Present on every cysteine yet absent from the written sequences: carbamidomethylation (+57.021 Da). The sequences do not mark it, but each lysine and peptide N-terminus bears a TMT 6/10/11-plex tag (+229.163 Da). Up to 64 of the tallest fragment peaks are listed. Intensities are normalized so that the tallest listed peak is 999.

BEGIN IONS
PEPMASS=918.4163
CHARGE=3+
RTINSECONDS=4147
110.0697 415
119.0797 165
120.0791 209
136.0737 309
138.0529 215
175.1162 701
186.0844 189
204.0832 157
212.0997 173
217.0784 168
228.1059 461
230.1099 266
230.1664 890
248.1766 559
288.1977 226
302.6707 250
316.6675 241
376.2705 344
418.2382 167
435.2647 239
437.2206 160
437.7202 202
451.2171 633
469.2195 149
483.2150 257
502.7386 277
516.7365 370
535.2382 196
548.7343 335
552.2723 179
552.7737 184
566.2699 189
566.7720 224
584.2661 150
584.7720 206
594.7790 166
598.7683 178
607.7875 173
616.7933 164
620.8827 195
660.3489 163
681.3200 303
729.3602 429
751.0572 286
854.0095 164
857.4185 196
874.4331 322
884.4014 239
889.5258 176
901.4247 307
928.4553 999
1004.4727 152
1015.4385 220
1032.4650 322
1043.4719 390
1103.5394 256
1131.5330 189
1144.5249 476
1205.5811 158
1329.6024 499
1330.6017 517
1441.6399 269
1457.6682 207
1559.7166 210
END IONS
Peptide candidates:
  MRDM(ox)GEMVTQGQTDAQYMFLR (confidence 75%)
  M(ox)RDMGEMVTQGQTDAQYMFLR (confidence 10%)
  MRDMGEM(ox)VTQGQTDAQYMFLR (confidence 10%)
Taxon: Mus musculus
Neutral mass: 2752.227 Da
Ions assigned (best match): 120.0791 = imm F, 136.0737 = imm Y, 175.1162 = y_1, 230.1664 = tag ion, 288.1977 = y_2, 316.6675 = b_3^2+, 418.2382 = y_3-NH3, 435.2647 = y_3, 483.2150 = b_6^2+, 548.7343 = b_7^2+, 729.3602 = y_5, 857.4185 = y_6, 901.4247 = b_6-CH4SO, 928.4553 = y_7, 1032.4650 = b_7-CH4SO, 1043.4719 = y_8, 1131.5330 = b_8-CH4SO, 1144.5249 = y_9, 1329.6024 = y_11, 1330.6017 = y_11 iso1, 1457.6682 = y_12

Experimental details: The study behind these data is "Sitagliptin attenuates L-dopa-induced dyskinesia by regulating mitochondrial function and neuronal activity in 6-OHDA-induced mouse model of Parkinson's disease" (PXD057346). This one is from Mus musculus. Striatal proteins digested on S-Trap with trypsin/LysC, TMT 11-plex labelled, pooled, high-pH reversed-phase fractionated into 24 fractions; nanoLC on C18 with Orbitrap Exploris 240 plus FAIMS Pro (CV -45/-60), HCD MS/MS. Sample details: run type: fraction series; material: striatum; mixed conditions: vehicle + L-dopa and sitagliptin + L-dopa; fraction: fraction 05. Peptides were produced with trypsin as the protease. Spectra from Orbitrap Exploris 240, fragmentation method HCD.